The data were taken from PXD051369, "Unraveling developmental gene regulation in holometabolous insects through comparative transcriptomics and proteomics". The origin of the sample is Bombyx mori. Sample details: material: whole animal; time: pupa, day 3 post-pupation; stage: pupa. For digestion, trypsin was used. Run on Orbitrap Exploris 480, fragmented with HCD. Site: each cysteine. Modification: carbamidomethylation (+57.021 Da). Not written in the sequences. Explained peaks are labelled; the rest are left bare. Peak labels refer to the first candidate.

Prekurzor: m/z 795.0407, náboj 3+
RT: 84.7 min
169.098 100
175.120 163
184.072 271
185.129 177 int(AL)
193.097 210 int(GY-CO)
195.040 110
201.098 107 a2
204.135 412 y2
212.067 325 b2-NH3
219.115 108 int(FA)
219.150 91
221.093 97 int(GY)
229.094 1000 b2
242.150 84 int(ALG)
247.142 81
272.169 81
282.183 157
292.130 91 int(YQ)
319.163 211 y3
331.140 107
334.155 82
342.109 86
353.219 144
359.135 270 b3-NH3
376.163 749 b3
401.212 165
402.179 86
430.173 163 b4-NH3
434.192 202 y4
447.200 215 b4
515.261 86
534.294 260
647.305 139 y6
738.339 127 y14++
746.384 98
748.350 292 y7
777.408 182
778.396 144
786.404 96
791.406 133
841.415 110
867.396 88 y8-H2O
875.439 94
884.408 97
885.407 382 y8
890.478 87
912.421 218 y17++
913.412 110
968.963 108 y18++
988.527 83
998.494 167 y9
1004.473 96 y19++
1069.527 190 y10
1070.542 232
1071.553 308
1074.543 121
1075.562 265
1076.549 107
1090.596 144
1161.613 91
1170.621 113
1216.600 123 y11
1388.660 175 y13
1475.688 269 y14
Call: NNFALGYQSGDFALHTNVDN[+0.9840]GK
Probability correct: 0.99
Formula: C104H151N29O36
Error: +5.3 ppm
Explained intensity: 59%
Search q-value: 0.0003
Precursor neutral mass: 2382.100 Da